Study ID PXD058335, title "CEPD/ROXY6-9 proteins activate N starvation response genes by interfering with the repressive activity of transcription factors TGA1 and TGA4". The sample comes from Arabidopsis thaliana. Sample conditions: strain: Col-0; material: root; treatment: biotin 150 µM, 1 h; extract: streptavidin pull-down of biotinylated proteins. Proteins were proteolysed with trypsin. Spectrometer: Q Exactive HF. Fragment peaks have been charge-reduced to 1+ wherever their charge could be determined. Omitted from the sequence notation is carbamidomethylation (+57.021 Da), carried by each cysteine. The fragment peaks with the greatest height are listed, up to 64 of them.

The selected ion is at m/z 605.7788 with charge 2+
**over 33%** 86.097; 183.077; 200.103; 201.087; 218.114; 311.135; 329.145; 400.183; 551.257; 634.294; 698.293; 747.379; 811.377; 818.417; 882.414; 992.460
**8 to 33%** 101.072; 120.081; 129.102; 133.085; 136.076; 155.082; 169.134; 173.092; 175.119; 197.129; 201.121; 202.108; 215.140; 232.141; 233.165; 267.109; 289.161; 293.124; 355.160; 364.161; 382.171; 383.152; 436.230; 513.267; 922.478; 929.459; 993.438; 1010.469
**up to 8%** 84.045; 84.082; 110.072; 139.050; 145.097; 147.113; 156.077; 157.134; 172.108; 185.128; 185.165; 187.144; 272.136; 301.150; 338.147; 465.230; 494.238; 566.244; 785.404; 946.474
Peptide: [Formyl]-TAQALM[Oxidation]DFNR - medium; alternatively T[Formyl]AQALM[Oxidation]DFNR - very low
The doubt is over which residue is modified.
Precursor neutral mass: 1209.543 Da
Peaks accounted for (first sequence): 84.05 (Q-NH3 immonium) | 86.10 (L/I immonium) | 101.07 (Q immonium) | 120.08 (F immonium) | 157.13 (internal AL-CO) | 172.11 (internal AQ-CO) | 173.09 (a2) | 175.12 (y1) | 183.08 (b2-H2O) | 185.13 (internal AL) | 200.10 (internal AQ) | 201.09 (b2) | 272.14 (y2-NH3) | 289.16 (y2) | 301.15 (a3) | 311.14 (b3-H2O) | 329.15 (b3) | 382.17 (b4-H2O) | 383.15 (b4-NH3) | 400.18 (b4) | 436.23 (y3) | 513.27 (b5) | 551.26 (y4) | 634.29 (y5-CH4SO) | 698.29 (y5) | 747.38 (y6-CH4SO) | 811.38 (y6) | 818.42 (y7-CH4SO) | 882.41 (y7) | 946.47 (y8-CH4SO) | 992.46 (y8-H2O) | 993.44 (y8-NH3) | 1010.47 (y8)